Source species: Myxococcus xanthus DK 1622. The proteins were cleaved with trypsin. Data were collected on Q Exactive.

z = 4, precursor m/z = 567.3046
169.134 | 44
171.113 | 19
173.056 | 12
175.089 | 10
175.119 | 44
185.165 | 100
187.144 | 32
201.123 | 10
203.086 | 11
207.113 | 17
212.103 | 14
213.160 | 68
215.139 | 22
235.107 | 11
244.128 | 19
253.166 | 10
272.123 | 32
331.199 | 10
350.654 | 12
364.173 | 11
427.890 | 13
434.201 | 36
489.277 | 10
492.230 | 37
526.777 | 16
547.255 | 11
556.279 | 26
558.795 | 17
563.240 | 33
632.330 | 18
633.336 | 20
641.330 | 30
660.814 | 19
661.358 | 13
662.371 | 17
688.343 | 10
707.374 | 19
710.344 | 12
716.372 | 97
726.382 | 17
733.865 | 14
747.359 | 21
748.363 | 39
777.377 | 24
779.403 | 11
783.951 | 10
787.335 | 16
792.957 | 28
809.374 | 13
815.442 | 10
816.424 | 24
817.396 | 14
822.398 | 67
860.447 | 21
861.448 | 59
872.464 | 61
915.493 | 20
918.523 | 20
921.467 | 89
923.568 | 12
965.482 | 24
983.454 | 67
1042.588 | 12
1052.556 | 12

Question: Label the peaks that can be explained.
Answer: 175.119 = y1 +R, 434.201 = y4 +GSD, 563.240 = y5 +E, 350.654 = y6++ +H, 787.335 = y7 +S, 983.454 = y9 +PV, 492.230 = y9++, 556.279 = y10++ +K, 641.330 = y12++ +GI, 427.890 = y12+++, 726.382 = y14++ +GL, 716.372 = b6, 815.442 = b7 +V, 872.464 = b8 +G, 783.951 = b15++, 632.330 = y12-H2O++, 253.166 = b2-NH3, 272.123 = int(DVG)

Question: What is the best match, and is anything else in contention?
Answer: IRFPSDVGLGIKPVSHEGSDR
Match confidence: confident

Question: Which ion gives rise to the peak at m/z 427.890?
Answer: m/z 427.890: y12+++, the last 12 residues (GIKPVSHEGSDR), charge 3+.